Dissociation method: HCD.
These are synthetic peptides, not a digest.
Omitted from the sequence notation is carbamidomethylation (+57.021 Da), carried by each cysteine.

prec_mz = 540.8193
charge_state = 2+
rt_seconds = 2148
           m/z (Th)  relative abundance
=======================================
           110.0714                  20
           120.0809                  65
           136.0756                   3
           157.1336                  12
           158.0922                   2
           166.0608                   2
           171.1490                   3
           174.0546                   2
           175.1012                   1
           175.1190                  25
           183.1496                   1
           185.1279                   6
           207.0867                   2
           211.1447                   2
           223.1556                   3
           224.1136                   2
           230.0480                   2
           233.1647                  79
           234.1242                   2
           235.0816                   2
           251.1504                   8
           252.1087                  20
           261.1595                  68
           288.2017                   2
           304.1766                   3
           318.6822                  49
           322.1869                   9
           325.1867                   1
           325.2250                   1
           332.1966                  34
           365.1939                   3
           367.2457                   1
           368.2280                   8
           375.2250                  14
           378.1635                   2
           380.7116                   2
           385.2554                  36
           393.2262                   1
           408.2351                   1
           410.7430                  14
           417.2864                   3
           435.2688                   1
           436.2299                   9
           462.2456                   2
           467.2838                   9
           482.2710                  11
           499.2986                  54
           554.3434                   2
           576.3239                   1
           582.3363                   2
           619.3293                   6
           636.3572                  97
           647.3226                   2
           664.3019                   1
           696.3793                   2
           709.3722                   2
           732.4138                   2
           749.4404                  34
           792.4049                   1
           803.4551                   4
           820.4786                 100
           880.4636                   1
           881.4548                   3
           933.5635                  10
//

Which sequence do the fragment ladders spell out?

The neutral mass is 1079.624 Da for the 2+ precursor at m/z 540.8193.

Beginning at water plus a proton (19.018), read the y ions from the C-terminus:
y1 175.1190: +156.1012 = R
y2 288.2017: +113.0827 = L/I
y3 385.2554: +97.0537 = P
y4 499.2986: +114.0432 = N
y5 636.3572: +137.0586 = H
y6 749.4404: +113.0832 = L/I
y7 820.4786: +71.0382 = A
y8 933.5635: +113.0849 = L/I
Remaining mass between the last y ion and MH+: 147.07 = F

b series, read from the N-terminus, beginning at a proton (1.007):
b2 261.1595: +260.1522 = maybe F + L/I; order not shown
b3 332.1966: +71.0371 = A
b5 582.3363: +250.1397 = maybe H + L/I; order not shown
b6 696.3793: +114.0430 = N
What is left from the last b ion to MH+ less water: 366.24 = a gap of unknown composition

Record: peptide FLAIHNPLR, matched; mass 1079.624 Da, calculated. Note that the steps do not separate L from I.

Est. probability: 99%
Peak assignments: 175.1190 -> y1, 288.2017 -> y2, 385.2554 -> y3, 499.2986 -> y4, 636.3572 -> y5, 318.6822 -> y5 2+, 749.4404 -> y6, 375.2250 -> y6 2+, 820.4786 -> y7, 410.7430 -> y7 2+, 933.5635 -> y8, 467.2838 -> y8 2+, 261.1595 -> b2, 332.1966 -> b3, 582.3363 -> b5, 696.3793 -> b6, 158.0922 -> y1-NH3, 367.2457 -> y3-H2O, 368.2280 -> y3-NH3, 482.2710 -> y4-NH3, 619.3293 -> y5-NH3, 732.4138 -> y6-NH3, 803.4551 -> y7-NH3, 233.1647 -> a2, 554.3434 -> a5, 157.1336 -> internal LA-CO, 183.1496 -> internal PL-CO, 185.1279 -> internal LA, 211.1447 -> internal PL, 223.1556 -> internal IH-CO, 224.1136 -> internal HN-CO, 251.1504 -> internal IH, 252.1087 -> internal HN, 322.1869 -> internal AIH, 325.1867 -> internal NPL, 365.1939 -> internal IHN, 435.2688 -> internal LAIH, 436.2299 -> internal AIHN, 462.2456 -> internal IHNP, 110.0714 -> imm. H, 120.0809 -> imm. F